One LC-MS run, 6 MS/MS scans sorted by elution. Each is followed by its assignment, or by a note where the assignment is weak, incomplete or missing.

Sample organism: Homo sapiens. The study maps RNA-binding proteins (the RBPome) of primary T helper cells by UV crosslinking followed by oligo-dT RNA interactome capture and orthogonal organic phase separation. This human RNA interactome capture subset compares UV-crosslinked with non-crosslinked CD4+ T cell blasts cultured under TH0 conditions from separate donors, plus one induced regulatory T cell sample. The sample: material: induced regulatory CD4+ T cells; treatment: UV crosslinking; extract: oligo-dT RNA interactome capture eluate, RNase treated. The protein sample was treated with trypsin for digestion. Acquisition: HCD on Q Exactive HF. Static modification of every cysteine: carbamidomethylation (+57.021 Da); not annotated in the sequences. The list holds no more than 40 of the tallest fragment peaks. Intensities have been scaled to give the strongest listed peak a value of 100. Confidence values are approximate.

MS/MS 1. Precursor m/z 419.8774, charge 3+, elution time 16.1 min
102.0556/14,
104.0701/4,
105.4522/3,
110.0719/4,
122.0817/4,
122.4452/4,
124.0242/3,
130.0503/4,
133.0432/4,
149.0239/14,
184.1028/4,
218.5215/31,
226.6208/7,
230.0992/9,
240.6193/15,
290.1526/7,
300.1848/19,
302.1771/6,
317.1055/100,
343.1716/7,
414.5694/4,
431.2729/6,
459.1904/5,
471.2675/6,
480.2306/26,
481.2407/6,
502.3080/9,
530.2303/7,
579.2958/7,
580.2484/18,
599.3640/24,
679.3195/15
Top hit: RGEHVVCGSTR
Certainty: probable, 90%
Other candidates: none close
Modified residues: only the fixed ones | Cleavages seen: 4 of 10
Ion assignments: [(102.06, "Imm-E"), (110.07, "Imm-H"), (133.04, "Imm-C(cam)"), (240.62, "b4++"), (290.15, "b5++"), (343.17, "b3"), (480.23, "b4"), (579.30, "b5"), (580.25, "y5"), (679.32, "y6")]

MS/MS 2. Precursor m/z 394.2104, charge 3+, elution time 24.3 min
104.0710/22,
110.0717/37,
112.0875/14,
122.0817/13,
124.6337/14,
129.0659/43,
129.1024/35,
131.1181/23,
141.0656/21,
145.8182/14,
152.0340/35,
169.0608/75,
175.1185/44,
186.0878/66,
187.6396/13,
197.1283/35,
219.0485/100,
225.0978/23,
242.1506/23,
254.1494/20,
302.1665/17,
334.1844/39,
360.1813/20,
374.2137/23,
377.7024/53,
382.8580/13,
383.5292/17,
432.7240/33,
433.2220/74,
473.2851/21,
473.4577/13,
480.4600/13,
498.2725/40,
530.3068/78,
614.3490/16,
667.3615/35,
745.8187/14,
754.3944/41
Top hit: GQLQSHGVQAR
Certainty: secure, 99%
Other candidates: none close
Modified residues: none | Cleavages seen: 7 of 10
Ion assignments: [(110.07, "Imm-H"), (112.09, "Imm-R-NH3"), (169.06, "b2-NH3"), (175.12, "y1"), (186.09, "b2"), (225.10, "int. SH"), (242.15, "int. QL"), (334.18, "y6++"), (374.21, "y3"), (377.70, "y7++"), (432.72, "y8-H2O++"), (433.22, "y8-NH3++"), (473.29, "y4"), (498.27, "y9++"), (530.31, "y5"), (667.36, "y6"), (754.39, "y7")]

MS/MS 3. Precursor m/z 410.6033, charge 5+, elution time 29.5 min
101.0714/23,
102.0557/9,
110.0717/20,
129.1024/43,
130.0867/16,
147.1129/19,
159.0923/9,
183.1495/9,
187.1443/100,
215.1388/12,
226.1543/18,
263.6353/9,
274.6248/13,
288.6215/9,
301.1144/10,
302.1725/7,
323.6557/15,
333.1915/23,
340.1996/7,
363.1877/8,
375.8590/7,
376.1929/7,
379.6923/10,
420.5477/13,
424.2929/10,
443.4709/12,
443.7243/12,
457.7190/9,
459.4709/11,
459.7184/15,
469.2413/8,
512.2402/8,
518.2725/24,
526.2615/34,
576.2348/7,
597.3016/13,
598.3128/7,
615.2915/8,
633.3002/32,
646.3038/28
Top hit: TLPGM(+15.99)HHPIQM(+15.99)KPADSEK
Certainty: probable, 90%
Other candidates: none close
Modified residues: oxidation on M5 and oxidation on M11 | Cleavages seen: 5 of 17
Ion assignments: [(101.07, "Imm-Q"), (102.06, "Imm-E"), (110.07, "Imm-H"), (129.10, "y1-H2O"), (130.09, "y1-NH3"), (147.11, "y1"), (187.14, "a2"), (215.14, "b2"), (323.66, "y6++"), (363.19, "y3"), (420.55, "y11+++"), (576.23, "int. PGM(+15.99)HH"), (646.30, "y6")]

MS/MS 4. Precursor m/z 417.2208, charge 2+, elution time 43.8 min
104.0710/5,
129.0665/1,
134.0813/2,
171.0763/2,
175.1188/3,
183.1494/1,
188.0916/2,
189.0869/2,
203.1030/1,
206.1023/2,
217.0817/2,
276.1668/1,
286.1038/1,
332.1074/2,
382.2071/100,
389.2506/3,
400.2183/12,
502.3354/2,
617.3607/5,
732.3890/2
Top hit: TDDLITR
Certainty: probable, 90%
Other candidates: none close
Modified residues: none | Cleavages seen: 6 of 6
Ion assignments: [(175.12, "y1"), (189.09, "a2"), (217.08, "b2"), (276.17, "y2"), (332.11, "b3"), (389.25, "y3"), (502.34, "y4"), (617.36, "y5"), (732.39, "y6")]

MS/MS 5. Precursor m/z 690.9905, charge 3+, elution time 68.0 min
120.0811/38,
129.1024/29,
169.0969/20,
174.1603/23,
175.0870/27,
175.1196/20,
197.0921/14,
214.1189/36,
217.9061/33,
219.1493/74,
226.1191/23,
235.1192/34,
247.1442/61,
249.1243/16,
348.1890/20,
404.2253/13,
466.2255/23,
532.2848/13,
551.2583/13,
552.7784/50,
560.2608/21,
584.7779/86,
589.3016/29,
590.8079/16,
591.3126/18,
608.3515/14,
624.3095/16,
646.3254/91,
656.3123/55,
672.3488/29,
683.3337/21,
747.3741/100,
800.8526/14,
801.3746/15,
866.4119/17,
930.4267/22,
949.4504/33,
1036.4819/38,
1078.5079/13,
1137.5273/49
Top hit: VNSGLSSDPHFEEPGPM(+15.99)VR
Certainty: probable, 90%
Other candidates: none close
Modified residues: oxidation on M17 | Cleavages seen: 6 of 18
Ion assignments: [(120.08, "Imm-F"), (175.12, "y1"), (197.09, "b2-NH3"), (214.12, "b2"), (608.35, "y6-CH4SO"), (624.31, "y11-CH4SO++"), (656.31, "y11++"), (672.35, "y6"), (800.85, "y14++"), (930.43, "y8")]

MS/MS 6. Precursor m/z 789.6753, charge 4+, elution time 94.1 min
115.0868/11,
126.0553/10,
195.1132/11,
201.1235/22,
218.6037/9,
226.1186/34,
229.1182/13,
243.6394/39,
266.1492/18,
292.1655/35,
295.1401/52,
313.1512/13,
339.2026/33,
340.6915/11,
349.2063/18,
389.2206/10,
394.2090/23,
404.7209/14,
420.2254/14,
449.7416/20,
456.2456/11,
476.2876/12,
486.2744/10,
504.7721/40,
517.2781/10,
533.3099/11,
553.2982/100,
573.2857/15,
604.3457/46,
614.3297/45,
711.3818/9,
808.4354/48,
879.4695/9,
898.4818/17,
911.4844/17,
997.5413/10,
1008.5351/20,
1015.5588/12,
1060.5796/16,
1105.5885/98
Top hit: DLPPPPPPPQPPAPIQPQSVPPPIQPEAEK
Certainty: uncertain, 60%
Other candidates: none close
Ion assignments: [(201.12, "a2"), (229.12, "b2"), (266.15, "int. PPA"), (292.17, "int. PPP"), (295.14, "int. PQS-H2O"), (313.15, "int. PQS"), (339.20, "int. PIQ"), (389.22, "int. PPPP"), (394.21, "int. QPPA"), (420.23, "int. PPPQ"), (456.25, "y8++"), (476.29, "int. PPAPI"), (486.27, "int. PPPPP"), (504.77, "y9++"), (517.28, "int. PPPPQ"), (533.31, "int. PPPIQ"), (553.30, "y10++"), (573.29, "y5"), (604.35, "int. PPAPIQ"), (614.33, "int. PPPPPQ"), (879.47, "y16++"), (911.48, "y8"), (1008.54, "y9"), (1060.58, "y20++"), (1105.59, "y10")]